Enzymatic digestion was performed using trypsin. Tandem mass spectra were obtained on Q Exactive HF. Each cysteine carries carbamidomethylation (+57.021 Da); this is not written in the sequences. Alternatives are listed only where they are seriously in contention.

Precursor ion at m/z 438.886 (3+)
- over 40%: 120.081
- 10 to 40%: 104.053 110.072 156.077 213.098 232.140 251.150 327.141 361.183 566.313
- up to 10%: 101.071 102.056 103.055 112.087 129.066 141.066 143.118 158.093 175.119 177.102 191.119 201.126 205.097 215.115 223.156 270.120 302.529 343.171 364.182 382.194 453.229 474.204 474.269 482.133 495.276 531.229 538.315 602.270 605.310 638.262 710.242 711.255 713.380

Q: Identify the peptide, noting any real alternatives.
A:
- HLMLAFAGFGGGH	0.99

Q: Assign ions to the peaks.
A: internal AG-CO at 101.071, Imm-M at 104.053, Imm-H at 110.072, Imm-F at 120.081, internal AG at 129.066, y(1) at 156.077, internal GF-CO at 177.102, internal GF at 205.097, y(2) at 213.098, a(2) at 223.156, b(2) at 251.150, y(3) at 270.120, y(4) at 327.141, b(3)-H2O at 364.182, b(3) at 382.194, y(5) at 474.204, b(4) at 495.276, y(6) at 531.229, a(5) at 538.315, b(5) at 566.313, y(7) at 602.270, b(6) at 713.380

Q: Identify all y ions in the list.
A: y1, y2, y3, y4, y5, y6 and y7.